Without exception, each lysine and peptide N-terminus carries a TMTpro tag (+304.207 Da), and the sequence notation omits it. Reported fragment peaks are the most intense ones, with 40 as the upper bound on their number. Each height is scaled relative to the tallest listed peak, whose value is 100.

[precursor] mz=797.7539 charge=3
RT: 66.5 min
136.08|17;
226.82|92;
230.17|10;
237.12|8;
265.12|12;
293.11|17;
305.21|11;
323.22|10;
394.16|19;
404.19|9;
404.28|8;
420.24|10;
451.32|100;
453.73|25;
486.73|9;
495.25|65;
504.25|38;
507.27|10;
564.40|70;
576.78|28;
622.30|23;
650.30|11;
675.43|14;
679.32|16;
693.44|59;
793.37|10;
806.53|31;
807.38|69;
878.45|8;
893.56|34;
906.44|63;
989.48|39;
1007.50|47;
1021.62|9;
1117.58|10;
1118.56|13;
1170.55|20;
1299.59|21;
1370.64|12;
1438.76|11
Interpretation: DSN[Deamidated]GQVTYEAQSLELK - high, 99%
Modifications: deamidation on N3
Matched intensity: 68%
Bonds covered: 15 of 15
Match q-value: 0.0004
Peak annotations:
| m/z | ion |
|---|---|
| 136.08 | immonium Y |
| 237.12 | int. TY-28 |
| 265.12 | int. TY |
| 293.11 | int. YE |
| 305.21 | whole tag |
| 394.16 | int. TYE |
| 420.24 | b1 |
| 451.32 | y1 |
| 507.27 | b2 |
| 564.40 | y2 |
| 622.30 | b3 |
| 675.43 | y3-18 |
| 679.32 | b4 |
| 693.44 | y3 |
| 806.53 | y4 |
| 807.38 | b5 |
| 878.45 | a6 |
| 893.56 | y5 |
| 906.44 | b6 |
| 989.48 | b7-18 |
| 1007.50 | b7 |
| 1021.62 | y6 |
| 1170.55 | b8 |
| 1299.59 | b9 |
| 1370.64 | b10 |

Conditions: Proteins were cut into peptides with trypsin. Measured on Orbitrap Fusion Lumos.